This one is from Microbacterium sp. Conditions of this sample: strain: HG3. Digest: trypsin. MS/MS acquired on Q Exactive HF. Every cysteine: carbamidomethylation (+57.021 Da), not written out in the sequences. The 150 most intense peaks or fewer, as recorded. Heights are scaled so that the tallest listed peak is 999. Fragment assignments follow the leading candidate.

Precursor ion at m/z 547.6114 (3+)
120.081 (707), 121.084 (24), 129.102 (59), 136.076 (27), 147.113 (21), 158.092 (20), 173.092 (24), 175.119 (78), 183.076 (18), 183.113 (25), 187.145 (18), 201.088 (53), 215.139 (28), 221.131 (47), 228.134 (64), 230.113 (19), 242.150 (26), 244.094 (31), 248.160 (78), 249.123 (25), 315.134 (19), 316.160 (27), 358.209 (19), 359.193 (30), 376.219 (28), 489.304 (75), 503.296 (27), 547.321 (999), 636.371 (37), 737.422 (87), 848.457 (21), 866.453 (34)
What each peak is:
| m/z | ion |
|---|---|
| 147.113 | y1 +K |
| 248.160 | y2 +T |
| 376.219 | y3 +Q |
| 489.304 | y4 +L |
| 636.371 | y5 +F |
| 737.422 | y6 +T |
| 866.453 | y7 +E |
| 228.134 | b2 +LN |
| 129.102 | y1-18 |
| 358.209 | y3-18 |
| 359.193 | y3-17 |
| 848.457 | y7-18 |
| 173.092 | int EA-28 |
| 183.076 | int EA-18 |
| 201.088 | int EA |
| 230.113 | int QT |
| 242.150 | int LQ |
| 244.094 | int NE |
| 249.123 | int TF |
| 120.081 | immonium F |
| 121.084 | immonium F isotope |
Match: LNEAEAFETFLQTK
Match confidence: near certain, 99%
Close rivals: -
Formula: C74H113N17O25; Monoisotopic mass: 1639.8094 Da; Matched intensity: 53%; Backbone bonds with an ion: 8 of 13; Observed mass: 1639.812 Da; Order taken from the database: L1-N2, E3-F7